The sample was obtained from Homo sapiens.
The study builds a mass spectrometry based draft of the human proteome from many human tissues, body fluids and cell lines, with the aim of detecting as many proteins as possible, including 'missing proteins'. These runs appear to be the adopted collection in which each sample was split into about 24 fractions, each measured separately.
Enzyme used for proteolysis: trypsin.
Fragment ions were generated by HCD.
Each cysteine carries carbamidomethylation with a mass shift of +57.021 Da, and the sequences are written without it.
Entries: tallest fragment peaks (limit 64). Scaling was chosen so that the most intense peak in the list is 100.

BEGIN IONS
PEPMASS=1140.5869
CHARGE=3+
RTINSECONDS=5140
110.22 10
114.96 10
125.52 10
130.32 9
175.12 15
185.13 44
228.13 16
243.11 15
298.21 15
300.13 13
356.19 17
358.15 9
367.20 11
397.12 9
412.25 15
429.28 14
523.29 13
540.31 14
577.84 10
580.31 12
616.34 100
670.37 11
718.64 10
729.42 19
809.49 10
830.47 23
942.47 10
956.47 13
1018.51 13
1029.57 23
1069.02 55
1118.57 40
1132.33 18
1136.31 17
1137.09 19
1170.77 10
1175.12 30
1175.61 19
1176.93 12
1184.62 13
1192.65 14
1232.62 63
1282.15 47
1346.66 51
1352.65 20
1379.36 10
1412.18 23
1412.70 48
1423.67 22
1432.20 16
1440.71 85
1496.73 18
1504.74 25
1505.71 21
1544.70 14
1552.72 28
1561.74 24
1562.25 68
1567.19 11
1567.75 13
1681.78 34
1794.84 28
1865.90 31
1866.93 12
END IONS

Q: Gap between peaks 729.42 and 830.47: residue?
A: That is a gap of 101.05, so it matches threonine (T) (residue mass 101.05).

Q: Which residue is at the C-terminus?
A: Arginine, symbol R.

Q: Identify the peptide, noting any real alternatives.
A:
1. LAINQGMEVDLVTGLAIEEACYAQTIPTKDR - fairly high, 90%

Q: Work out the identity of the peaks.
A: 175.12 [y_1]; 185.13 [b_2]; 228.13 [IN internal]; 243.11 [NQ internal]; 298.21 [b_3]; 300.13 [NQG internal]; 412.25 [b_4]; 523.29 [b_5-NH3]; 540.31 [b_5]; 580.31 [b_6-NH3]; 616.34 [y_5]; 729.42 [y_6]; 830.47 [y_7]; 956.47 [b_9]; 1018.51 [y_18 2+]; 1029.57 [y_9]; 1069.02 [y_19 2+]; 1118.57 [y_20 2+]; 1175.12 [y_21 2+]; 1175.61 [y_10-NH3]; 1192.65 [y_10]; 1232.62 [y_22 2+]; 1282.15 [y_23 2+]; 1346.66 [y_24 2+]; 1352.65 [y_11]; 1412.18 [y_25 2+]; 1423.67 [y_12]; 1432.20 [y_26-NH3 2+]; 1440.71 [y_26 2+]; 1504.74 [y_27 2+]; 1552.72 [y_13]; 1561.74 [y_28 2+]; 1562.25 [y_28 2+ isotope]; 1681.78 [y_14]; 1794.84 [y_15]; 1865.90 [y_16]

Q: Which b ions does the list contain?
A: b2, b3, b4, b5 and b9.

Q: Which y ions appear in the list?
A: y1, y5, y6, y7, y9, y10, y11, y12, y13, y14, y15, y16, y18, y19, y20, y21, y22, y23, y24, y25, y26, y27 and y28.